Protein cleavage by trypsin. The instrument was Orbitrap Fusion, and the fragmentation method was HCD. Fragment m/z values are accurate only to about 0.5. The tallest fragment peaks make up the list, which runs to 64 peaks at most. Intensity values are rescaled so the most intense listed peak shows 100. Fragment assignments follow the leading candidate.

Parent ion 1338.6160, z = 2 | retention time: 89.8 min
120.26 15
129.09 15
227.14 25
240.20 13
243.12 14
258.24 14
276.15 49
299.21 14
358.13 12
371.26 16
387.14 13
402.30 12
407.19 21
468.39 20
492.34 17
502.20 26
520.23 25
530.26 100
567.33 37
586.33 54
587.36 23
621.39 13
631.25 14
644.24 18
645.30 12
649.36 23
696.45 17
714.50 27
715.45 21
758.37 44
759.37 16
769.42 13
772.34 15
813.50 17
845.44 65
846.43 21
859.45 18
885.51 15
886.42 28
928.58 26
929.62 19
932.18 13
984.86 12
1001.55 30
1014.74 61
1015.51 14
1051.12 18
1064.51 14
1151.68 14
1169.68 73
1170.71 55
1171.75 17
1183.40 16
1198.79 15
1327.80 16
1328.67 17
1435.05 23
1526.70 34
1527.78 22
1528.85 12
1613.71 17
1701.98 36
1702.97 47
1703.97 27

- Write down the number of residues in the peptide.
  Residue count: 26.

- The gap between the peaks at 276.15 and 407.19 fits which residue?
  Measured gap 131.04 versus residue mass 131.04: a match to methionine (M).

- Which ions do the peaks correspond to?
  y5+ = 530.26; y7+ = 758.37; y8+ = 845.44; y10+ = 1001.55; y12+ = 1169.68; y15+ = 1526.70; y16+ = 1613.71; y20++ = 1014.74; b2+ = 129.09; b3+ = 276.15; b4+ = 407.19; b5+ = 520.23; b6+ = 649.36; y3-H2O+ = 358.13; y6-NH3+ = 644.24; y12-H2O+ = 1151.68; b5-H2O+ = 502.20; b6-H2O+ = 631.25; a5+ = 492.34; a6+ = 621.39; y2-NH3+ or b3-H2O+ = 258.24; y7+ isotope = 759.37; y8+ isotope = 846.43; y12+ isotope = 1170.71; y15+ isotope = 1527.78

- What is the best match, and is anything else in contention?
  GAFMLEPEGMSPMEPAGVSPMPGTQK (confidence 0.99)